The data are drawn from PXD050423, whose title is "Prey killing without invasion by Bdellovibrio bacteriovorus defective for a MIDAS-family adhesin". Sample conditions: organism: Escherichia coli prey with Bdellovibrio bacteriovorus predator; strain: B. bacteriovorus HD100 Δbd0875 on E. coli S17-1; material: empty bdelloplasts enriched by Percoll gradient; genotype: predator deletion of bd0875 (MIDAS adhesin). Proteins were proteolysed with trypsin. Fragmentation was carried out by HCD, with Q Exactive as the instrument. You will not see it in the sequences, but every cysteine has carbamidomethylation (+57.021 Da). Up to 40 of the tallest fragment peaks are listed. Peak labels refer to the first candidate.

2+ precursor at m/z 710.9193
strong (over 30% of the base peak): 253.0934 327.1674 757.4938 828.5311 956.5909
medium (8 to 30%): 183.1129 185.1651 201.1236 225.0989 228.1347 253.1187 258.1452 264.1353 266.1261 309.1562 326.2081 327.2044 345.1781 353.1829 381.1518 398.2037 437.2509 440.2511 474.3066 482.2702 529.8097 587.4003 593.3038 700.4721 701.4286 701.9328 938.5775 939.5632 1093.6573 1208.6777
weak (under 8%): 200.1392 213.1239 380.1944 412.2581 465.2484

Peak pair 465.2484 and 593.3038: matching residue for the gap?
For a gap of 128.0554, the match is glutamine (Q), with residue mass 128.0586.

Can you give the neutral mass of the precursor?
1419.824 Da, found by subtracting 1.00728 from the m/z and multiplying the difference by 2.

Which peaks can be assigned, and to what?
474.3066 y4
700.4721 y6 +LL
757.4938 y7 +G
828.5311 y8 +A
956.5909 y9 +Q
1093.6573 y10 +H
1208.6777 y11 +D
465.2484 b4
593.3038 b5 +Q
938.5775 y9-H2O
939.5632 y9-NH3
185.1651 a2
437.2509 a4
183.1129 int(LS-H2O)
201.1236 int(LS)
225.0989 int(DH-CO)
253.0934 int(DH)
266.1261 int(HQ)
381.1518 int(DHQ)

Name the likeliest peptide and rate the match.
LVDHQAGLLSLVR, 99%